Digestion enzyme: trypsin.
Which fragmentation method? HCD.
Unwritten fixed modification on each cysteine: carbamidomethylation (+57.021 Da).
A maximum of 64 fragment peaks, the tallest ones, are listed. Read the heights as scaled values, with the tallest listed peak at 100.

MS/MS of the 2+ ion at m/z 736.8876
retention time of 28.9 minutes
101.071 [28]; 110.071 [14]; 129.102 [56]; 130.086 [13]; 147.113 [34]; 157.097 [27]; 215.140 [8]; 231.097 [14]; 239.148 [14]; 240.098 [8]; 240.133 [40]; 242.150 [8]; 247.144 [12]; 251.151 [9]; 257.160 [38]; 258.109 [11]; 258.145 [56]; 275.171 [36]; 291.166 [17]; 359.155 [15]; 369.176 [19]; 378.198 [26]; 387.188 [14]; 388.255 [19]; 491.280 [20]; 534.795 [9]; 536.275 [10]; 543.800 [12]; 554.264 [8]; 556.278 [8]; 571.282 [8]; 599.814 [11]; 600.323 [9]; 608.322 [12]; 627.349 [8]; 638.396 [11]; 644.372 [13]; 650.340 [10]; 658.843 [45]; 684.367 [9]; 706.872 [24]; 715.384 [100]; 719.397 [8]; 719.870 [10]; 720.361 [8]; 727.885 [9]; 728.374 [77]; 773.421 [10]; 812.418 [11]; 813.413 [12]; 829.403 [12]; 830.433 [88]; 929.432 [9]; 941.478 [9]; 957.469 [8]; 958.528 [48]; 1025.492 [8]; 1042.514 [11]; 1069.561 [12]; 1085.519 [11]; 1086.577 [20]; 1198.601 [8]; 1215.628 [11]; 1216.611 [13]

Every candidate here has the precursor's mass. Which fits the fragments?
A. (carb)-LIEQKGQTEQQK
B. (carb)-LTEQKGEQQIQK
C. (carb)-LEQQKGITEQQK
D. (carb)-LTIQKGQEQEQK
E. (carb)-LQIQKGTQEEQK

Choice B, (carb)-LTEQKGEQQIQK. Number of matched b and y ions: 6 for A, 20 for B, 6 for C, 10 for D and 7 for E.

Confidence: high
What each peak is:
101.071: imm Q
129.102: a1
130.086: y1-NH3
147.113: y1
157.097: b1
231.097: int(TE)
240.098: int(EQ-H2O)
240.133: b2-H2O
242.150: int(QI)
257.160: y2-H2O
258.109: int(EQ)
258.145: b2
275.171: y2
359.155: int(TEQ)
369.176: b3-H2O
387.188: b3
388.255: y3
534.795: y9-H2O^2
543.800: y9^2
599.814: b10^2
608.322: y10^2
627.349: y5-NH3
644.372: y5
658.843: y11^2
727.885: prec-H2O^2
728.374: prec-NH3^2
773.421: y6
812.418: y7-H2O
813.413: y7-NH3
829.403: b7
830.433: y7
957.469: b8
958.528: y8
1069.561: y9-NH3
1085.519: b9
1086.577: y9
1198.601: b10
1215.628: y10